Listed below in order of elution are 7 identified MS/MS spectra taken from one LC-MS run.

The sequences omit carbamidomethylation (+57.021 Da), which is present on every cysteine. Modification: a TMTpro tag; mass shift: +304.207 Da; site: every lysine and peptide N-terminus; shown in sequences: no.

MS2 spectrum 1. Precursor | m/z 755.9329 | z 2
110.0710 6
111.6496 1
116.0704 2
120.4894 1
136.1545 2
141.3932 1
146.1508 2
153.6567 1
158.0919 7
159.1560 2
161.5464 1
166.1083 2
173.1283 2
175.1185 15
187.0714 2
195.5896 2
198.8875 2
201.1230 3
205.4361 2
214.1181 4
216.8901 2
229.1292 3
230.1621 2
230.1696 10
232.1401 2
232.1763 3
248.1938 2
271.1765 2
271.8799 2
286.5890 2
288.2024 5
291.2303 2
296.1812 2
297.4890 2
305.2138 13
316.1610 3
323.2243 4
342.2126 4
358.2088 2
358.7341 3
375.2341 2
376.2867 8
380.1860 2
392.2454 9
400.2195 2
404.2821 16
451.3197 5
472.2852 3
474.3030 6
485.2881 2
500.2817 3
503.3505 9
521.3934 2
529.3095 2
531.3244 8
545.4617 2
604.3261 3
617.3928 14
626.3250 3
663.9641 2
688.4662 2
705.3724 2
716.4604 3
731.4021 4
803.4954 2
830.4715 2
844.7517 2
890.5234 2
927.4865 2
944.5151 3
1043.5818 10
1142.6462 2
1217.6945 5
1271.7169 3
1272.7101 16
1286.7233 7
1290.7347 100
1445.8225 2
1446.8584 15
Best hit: VVNVSSM(ox)VSLR, almost certain
Error: +0.2 ppm
Intensity explained: 31%
Bond coverage: 10 of 10
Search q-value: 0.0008
Ion assignments: b(1)+ = 404.2821 | y(1)+ = 175.1185 | b(3)+ = 617.3928 | intact tag = 305.2138 | y(10)-CH4SO+ = 1043.5818 | b(2)+ = 503.3505 | a(1)+ = 376.2867 | y(1)-NH3+ = 158.0919 | y(4)+ = 474.3030 | y(2)+ = 288.2024 | y(7)-CH4SO+ = 731.4021 | b(4)+ = 716.4604 | y(9)-CH4SO+ = 944.5151 | b(5)+ = 803.4954 | b(6)+ = 890.5234 | y(2)-NH3+ = 271.1765 | y(3)+ = 375.2341 | internal VNVS = 400.2195 | a(4)+ = 688.4662 | y(3)-NH3+ = 358.2088 | y(8)-CH4SO+ = 830.4715

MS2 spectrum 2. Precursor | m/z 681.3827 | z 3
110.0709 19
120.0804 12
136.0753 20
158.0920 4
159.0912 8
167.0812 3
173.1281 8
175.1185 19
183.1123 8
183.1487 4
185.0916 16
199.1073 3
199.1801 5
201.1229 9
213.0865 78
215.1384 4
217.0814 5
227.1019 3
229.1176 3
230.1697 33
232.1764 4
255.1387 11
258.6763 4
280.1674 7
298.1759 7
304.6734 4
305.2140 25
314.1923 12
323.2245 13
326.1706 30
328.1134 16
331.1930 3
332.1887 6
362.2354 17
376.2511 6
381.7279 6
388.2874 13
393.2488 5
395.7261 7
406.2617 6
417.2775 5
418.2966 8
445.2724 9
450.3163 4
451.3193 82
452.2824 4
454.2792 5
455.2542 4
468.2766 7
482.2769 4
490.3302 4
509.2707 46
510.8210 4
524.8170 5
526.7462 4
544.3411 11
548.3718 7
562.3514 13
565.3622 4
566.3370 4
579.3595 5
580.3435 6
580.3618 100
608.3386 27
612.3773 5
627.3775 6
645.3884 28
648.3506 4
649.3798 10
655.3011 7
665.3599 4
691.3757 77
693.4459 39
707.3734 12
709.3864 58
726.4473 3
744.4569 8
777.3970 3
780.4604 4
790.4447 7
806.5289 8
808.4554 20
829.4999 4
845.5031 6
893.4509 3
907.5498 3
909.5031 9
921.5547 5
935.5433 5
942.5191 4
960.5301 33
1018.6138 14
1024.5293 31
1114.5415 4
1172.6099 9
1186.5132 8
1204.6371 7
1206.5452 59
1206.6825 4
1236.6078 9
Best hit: GM(ox)VTVTDPDLIEK, almost certain
Error: +0.0 ppm
Intensity explained: 64%
Bond coverage: 12 of 12
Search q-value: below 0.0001
Ion assignments: y(2)+ = 580.3618 | y(1)+ = 451.3193 | internal DP = 213.0865 | b(4)-H2O+ = 691.3757 | b(4)+ = 709.3864 | b(2)+ = 509.2707 | y(3)+ = 693.4459 | b(7)-CH4SO+ = 960.5301 | b(7)+ = 1024.5293 | internal PDL = 326.1706 | b(4)-CH4SO+ = 645.3884 | b(3)+ = 608.3386 | intact tag = 305.2140 | b(5)+ = 808.4554 | b(1)+ = 362.2354 | internal DP-CO = 185.0916 | internal DPD = 328.1134 | y(6)+ = 1018.6138 | y(2)-H2O+ = 562.3514 | b(3)-CH4SO+ = 544.3411 | b(2)-CH4SO+ = 445.2724 | internal VT = 201.1229 | b(6)+ = 909.5031 | b(9)-CH4SO+ = 1172.6099 | b(9)+ = 1236.6078 | internal VT-H2O = 183.1123 | b(5)-CH4SO+ = 744.4569 | y(4)+ = 806.5289 | internal VT-CO = 173.1281 | b(5)-H2O+ = 790.4447 | a(3)+ = 580.3435 | b(6)-CH4SO+ = 845.5031 | internal TD = 217.0814 | y(5)+ = 921.5547 | a(5)+ = 780.4604 | internal DL = 229.1176

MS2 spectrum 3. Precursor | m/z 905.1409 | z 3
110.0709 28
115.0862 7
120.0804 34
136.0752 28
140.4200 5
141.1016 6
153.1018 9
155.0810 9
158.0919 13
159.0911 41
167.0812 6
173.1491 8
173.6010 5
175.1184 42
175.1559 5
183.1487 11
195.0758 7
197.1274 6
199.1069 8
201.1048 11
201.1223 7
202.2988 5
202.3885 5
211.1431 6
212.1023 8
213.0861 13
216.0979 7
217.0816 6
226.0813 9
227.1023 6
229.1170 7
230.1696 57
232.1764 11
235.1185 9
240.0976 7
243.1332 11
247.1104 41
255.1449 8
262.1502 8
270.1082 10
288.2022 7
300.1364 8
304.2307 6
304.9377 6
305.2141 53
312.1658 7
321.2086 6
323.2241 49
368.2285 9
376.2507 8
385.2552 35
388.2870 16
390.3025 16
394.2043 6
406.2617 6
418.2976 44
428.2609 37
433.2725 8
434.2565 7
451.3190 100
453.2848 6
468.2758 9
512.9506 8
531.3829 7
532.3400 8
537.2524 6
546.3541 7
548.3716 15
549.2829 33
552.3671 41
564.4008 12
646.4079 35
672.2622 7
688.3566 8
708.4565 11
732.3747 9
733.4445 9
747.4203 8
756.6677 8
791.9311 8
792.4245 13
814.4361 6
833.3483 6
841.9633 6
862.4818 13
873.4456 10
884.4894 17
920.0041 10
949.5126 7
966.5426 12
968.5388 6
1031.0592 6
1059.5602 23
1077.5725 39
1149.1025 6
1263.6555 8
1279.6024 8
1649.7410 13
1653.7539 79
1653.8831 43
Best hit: LLDSESQWLENGAEEGVTK, almost certain
Error: -3.5 ppm
Intensity explained: 30%
Bond coverage: 12 of 18
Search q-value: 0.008
Ion assignments: y(1)+ = 451.3190 | intact tag = 305.2141 | b(1)+ = 418.2976 | y(2)+ = 552.3671 | Imm-W = 159.0911 | b(7)+ = 1077.5725 | b(3)+ = 646.4079 | b(7)-H2O+ = 1059.5602 | a(1)+ = 390.3025 | b(5)+ = 862.4818 | y(6)+ = 966.5426 | y(4)+ = 708.4565 | b(4)+ = 733.4445 | b(8)+ = 1263.6555 | b(6)+ = 949.5126 | b(2)+ = 531.3829

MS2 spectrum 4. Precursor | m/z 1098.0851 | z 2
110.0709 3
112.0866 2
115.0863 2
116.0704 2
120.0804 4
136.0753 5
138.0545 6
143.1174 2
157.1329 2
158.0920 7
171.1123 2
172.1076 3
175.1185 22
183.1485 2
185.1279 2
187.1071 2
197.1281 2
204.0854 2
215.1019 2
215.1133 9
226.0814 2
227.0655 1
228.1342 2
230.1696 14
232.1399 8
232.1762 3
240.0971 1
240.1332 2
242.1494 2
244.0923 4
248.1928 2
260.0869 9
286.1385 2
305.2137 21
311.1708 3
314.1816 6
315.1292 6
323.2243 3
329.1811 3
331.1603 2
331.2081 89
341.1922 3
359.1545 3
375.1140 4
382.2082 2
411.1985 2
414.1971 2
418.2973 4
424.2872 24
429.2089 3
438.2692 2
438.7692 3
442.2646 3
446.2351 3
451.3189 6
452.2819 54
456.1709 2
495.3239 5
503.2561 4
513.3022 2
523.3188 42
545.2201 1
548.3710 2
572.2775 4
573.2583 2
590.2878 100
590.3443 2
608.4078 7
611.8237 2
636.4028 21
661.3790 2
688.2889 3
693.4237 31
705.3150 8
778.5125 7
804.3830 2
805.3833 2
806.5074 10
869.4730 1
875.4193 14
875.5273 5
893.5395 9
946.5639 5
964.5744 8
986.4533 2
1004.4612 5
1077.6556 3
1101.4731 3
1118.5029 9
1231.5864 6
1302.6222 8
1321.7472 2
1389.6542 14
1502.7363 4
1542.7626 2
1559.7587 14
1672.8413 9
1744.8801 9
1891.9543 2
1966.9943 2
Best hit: FALGISAINEAVDSGDVGR, almost certain
Error: +0.1 ppm
Intensity explained: 85%
Bond coverage: 18 of 18
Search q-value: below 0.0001
Ion assignments: y(6)+ = 590.2878 | y(3)+ = 331.2081 | b(1)+ = 452.2819 | b(2)+ = 523.3188 | b(4)+ = 693.4237 | a(1)+ = 424.2872 | y(1)+ = 175.1185 | b(3)+ = 636.4028 | intact tag = 305.2137 | y(14)+ = 1389.6542 | y(16)+ = 1559.7587 | y(9)+ = 875.4193 | b(5)+ = 806.5074 | internal DSG = 260.0869 | y(2)-NH3+ = 215.1133 | y(17)+ = 1672.8413 | b(6)+ = 893.5395 | y(11)+ = 1118.5029 | y(7)+ = 705.3150 | b(7)+ = 964.5744 | y(2)+ = 232.1399 | y(13)+ = 1302.6222 | a(5)+ = 778.5125 | a(3)+ = 608.4078 | y(1)-NH3+ = 158.0920 | y(3)-NH3+ = 314.1816 | internal NEA = 315.1292 | y(12)+ = 1231.5864 | a(2)+ = 495.3239 | b(6)-H2O+ = 875.5273 | b(7)-H2O+ = 946.5639 | y(10)+ = 1004.4612 | internal NE = 244.0923 | y(6)-H2O+ = 572.2775 | y(15)+ = 1502.7363 | internal DSGD = 375.1140 | y(5)+ = 503.2561 | Imm-F = 120.0804 | b(8)+ = 1077.6556 | y(4)-NH3+ = 429.2089 | y(7)-NH3+ = 688.2889 | internal GISA = 329.1811 | y(11)-NH3+ = 1101.4731 | y(4)+ = 446.2351 | internal VDSG = 359.1545 | Imm-R-NH3 = 112.0866 | internal LG = 171.1123 | internal AVD = 286.1385 | internal NEAV = 414.1971 | internal VD-CO = 187.1071 | y(8)+ = 804.3830 | internal AL = 185.1279 | internal IN = 228.1342 | internal NE-H2O = 226.0814 | internal LG-CO = 143.1174 | y(6)-NH3+ = 573.2583 | internal AL-CO = 157.1329 | internal ALG = 242.1494 | y(10)-H2O+ = 986.4533 | internal VD = 215.1019

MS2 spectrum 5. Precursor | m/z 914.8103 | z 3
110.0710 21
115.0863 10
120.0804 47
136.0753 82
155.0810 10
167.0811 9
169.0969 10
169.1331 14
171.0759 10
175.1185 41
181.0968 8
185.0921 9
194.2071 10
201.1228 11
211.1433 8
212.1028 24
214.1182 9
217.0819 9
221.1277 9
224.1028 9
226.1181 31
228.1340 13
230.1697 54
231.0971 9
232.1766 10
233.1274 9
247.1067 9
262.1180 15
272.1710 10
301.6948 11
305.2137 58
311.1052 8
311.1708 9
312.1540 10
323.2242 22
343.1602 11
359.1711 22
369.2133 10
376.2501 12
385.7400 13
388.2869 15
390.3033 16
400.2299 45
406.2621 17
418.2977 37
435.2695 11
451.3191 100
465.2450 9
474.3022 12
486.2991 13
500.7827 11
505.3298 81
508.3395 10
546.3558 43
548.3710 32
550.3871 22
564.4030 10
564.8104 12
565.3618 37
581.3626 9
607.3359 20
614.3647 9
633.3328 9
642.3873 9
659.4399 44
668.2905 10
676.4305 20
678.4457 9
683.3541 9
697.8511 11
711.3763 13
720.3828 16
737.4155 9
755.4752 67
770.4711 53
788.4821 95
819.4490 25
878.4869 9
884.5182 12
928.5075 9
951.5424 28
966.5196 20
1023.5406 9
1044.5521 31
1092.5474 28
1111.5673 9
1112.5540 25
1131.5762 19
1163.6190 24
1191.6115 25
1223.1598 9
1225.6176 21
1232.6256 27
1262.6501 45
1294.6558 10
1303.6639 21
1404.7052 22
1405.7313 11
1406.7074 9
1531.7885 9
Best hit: LQLEYCNLTATSCEPLASVLR, almost certain
Error: +1.4 ppm
Intensity explained: 36%
Bond coverage: 16 of 20
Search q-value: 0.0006
Ion assignments: b(4)+ = 788.4821 | Imm-Y = 136.0753 | y(7)+ = 755.4752 | intact tag = 305.2137 | b(4)-H2O+ = 770.4711 | b(3)+ = 659.4399 | b(2)+ = 546.3558 | y(1)+ = 175.1185 | b(1)+ = 418.2977 | y(9)+ = 1044.5521 | b(5)+ = 951.5424 | y(11)+ = 1232.6256 | y(13)+ = 1404.7052 | y(12)+ = 1303.6639 | b(7)+ = 1225.6176 | y(10)+ = 1131.5762 | a(1)+ = 390.3033 | y(8)+ = 884.5182 | y(4)+ = 474.3022 | internal PLAS = 369.2133 | internal PLASVL = 581.3626 | b(6)+ = 1111.5673

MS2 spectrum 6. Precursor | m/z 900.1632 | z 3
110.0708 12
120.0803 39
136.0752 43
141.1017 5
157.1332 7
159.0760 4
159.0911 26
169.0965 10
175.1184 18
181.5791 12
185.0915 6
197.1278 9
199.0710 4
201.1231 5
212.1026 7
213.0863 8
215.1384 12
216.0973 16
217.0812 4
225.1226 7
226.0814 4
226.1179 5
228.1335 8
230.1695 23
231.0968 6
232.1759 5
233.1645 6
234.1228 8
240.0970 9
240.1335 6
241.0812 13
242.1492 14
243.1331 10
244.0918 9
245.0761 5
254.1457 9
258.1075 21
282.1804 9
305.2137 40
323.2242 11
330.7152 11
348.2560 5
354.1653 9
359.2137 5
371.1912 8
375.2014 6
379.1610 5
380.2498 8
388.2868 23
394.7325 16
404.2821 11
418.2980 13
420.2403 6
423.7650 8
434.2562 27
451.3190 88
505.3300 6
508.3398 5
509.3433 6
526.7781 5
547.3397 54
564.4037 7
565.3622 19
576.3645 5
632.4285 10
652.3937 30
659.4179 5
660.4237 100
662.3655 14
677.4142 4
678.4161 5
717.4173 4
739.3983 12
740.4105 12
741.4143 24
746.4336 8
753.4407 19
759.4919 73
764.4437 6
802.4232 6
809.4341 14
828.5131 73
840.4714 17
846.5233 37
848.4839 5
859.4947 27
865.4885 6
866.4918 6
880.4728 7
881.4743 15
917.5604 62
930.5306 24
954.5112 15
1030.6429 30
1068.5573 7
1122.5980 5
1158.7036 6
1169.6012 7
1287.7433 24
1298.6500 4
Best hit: ELLVSALQELETNNSTSNK, almost certain
Error: -0.2 ppm
Intensity explained: 55%
Bond coverage: 18 of 18
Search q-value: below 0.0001
Ion assignments: b(3)+ = 660.4237 | y(1)+ = 451.3190 | b(5)-H2O+ = 828.5131 | b(4)+ = 759.4919 | b(6)+ = 917.5604 | b(2)+ = 547.3397 | intact tag = 305.2137 | b(5)+ = 846.5233 | b(7)+ = 1030.6429 | y(3)+ = 652.3937 | b(1)+ = 434.2562 | b(9)+ = 1287.7433 | internal QE = 258.1075 | y(2)+ = 565.3622 | y(4)+ = 753.4407 | y(5)+ = 840.4714 | internal TN = 216.0973 | y(6)+ = 954.5112 | internal LQ = 242.1492 | internal EL-CO = 215.1384 | internal EL = 243.1331 | a(3)+ = 632.4285 | internal QE-H2O = 240.0970 | internal ET-H2O = 213.0863 | internal LQE = 371.1912 | y(7)+ = 1068.5573 | internal EL-H2O = 225.1226 | y(8)+ = 1169.6012 | b(8)+ = 1158.7036 | internal ET = 231.0968 | y(9)+ = 1298.6500 | internal SA = 159.0760
Likely co-fragmented peptide: DELFALEQSCAQVVLQAANER [z=3] - y(1)+ = 175.1184 | b(3)+ = 662.3655 | b(4)+ = 809.4341 | b(5)+ = 880.4728 | b(7)+ = 1122.5980

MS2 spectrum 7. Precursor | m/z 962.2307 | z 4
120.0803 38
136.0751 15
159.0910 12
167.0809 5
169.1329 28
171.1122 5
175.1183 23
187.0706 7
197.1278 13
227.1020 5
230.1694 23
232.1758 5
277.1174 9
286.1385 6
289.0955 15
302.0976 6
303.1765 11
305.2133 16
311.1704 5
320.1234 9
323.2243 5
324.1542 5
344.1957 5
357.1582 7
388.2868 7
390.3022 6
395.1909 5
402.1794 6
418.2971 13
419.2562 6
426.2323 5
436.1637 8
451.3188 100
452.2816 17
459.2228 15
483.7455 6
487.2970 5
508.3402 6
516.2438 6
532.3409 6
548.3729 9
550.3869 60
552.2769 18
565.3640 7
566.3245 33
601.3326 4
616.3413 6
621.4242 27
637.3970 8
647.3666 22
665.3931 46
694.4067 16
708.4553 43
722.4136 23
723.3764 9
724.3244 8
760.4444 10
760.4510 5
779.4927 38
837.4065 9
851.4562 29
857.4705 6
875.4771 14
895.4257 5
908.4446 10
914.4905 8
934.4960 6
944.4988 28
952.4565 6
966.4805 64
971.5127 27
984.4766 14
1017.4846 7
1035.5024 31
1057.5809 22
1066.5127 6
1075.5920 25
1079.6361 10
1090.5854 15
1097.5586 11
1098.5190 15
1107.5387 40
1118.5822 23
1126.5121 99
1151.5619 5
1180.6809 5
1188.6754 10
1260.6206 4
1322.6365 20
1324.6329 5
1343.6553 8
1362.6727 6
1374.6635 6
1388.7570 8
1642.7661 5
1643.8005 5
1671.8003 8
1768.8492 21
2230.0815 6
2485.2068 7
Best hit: FNVGEDCPVFDGLFEFCQLSTGGSVASAVK, almost certain
Error: -0.0 ppm
Intensity explained: 54%
Bond coverage: 15 of 29
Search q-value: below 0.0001
Ion assignments: y(1)+ = 451.3188 | b(7)+ = 1126.5121 | b(6)+ = 966.4805 | y(2)+ = 550.3869 | b(3)+ = 665.3931 | y(4)+ = 708.4553 | Imm-F = 120.0803 | y(5)+ = 779.4927 | b(2)+ = 566.3245 | b(5)+ = 851.4562 | internal PV-CO = 169.1329 | y(3)+ = 621.4242 | b(4)+ = 722.4136 | b(9)+ = 1322.6365 | b(1)+ = 452.2816 | intact tag = 305.2133 | internal CQ = 289.0955 | a(7)+ = 1098.5190 | internal PVFD = 459.2228 | internal PV = 197.1278 | y(9)+ = 1079.6361 | internal FE = 277.1174 | internal FDG = 320.1234 | a(3)+ = 637.3970 | internal FCQ = 436.1637 | internal GE = 187.0706 | internal CPV = 357.1582 | internal CQL = 402.1794 | internal VGE = 286.1385 | internal GED = 302.0976 | internal PVFDG = 516.2438 | y(10)+ = 1180.6809 | internal GL = 171.1122 | internal PVF = 344.1957
Likely co-fragmented peptide: LFEYGGFPPEANYLFLGDYVDR [z=3] - y(1)+ = 175.1183 | y(4)+ = 552.2769 | b(2)+ = 565.3640 | b(3)+ = 694.4067 | y(6)+ = 724.3244 | y(7)+ = 837.4065 | b(4)+ = 857.4705 | b(5)+ = 914.4905 | b(6)+ = 971.5127 | y(8)+ = 984.4766 | y(9)+ = 1097.5586 | b(7)+ = 1118.5822 | y(10)+ = 1260.6206 | y(11)+ = 1374.6635 | y(14)+ = 1671.8003 | y(15)+ = 1768.8492

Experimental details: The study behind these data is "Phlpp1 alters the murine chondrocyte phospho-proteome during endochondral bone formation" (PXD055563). Organism(s): Mus musculus. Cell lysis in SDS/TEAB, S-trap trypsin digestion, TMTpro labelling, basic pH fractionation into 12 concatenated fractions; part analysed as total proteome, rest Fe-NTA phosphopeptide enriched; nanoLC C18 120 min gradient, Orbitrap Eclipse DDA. Recorded for this sample: material: chondrocytes; extract: total protein (unenriched); fraction: 09. The digesting enzyme was trypsin.